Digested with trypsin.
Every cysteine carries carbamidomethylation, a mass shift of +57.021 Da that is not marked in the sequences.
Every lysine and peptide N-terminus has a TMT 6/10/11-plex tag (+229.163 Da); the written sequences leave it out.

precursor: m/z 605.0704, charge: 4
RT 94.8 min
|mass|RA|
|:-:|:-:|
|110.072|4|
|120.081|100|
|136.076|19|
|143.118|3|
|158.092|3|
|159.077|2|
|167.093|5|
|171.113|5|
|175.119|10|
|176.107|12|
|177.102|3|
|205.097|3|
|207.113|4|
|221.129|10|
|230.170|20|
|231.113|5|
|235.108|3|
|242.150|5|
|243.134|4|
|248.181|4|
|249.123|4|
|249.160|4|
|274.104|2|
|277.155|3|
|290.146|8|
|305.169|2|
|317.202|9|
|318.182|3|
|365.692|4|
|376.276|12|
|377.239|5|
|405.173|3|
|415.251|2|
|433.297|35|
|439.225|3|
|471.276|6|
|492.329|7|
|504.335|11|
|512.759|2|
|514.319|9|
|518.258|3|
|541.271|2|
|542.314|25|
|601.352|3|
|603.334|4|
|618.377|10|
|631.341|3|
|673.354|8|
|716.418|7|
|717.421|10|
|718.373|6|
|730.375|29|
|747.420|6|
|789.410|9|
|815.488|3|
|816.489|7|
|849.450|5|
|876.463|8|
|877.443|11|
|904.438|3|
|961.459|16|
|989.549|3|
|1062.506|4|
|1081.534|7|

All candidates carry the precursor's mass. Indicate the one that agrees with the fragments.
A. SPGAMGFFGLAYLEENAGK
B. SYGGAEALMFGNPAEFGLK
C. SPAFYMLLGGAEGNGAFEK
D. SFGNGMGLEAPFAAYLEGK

SPGAMGFFGLAYLEENAGK, option A.

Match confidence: 99%
Annotation: 120.08: immonium F | 136.08: immonium Y | 143.12: int GL-CO | 171.11: int GL | 177.10: int GF-CO | 205.10: int GF | 207.11: int AY-CO | 230.17: whole tag | 235.11: int AY | 242.15: int GLA | 243.13: int LE | 249.16: int YL-CO | 277.16: int YL | 317.20: b1 | 318.18: int FGL | 376.28: y1 | 433.30: y2 | 471.28: b3 | 504.34: y3 | 514.32: a4 | 542.31: b4 | 601.35: y4-NH3 | 618.38: y4 | 673.35: b5 | 730.38: b6 | 747.42: y5 | 849.45: a7 | 876.46: y6 | 877.44: b7 | 989.55: y7 | 1081.53: b9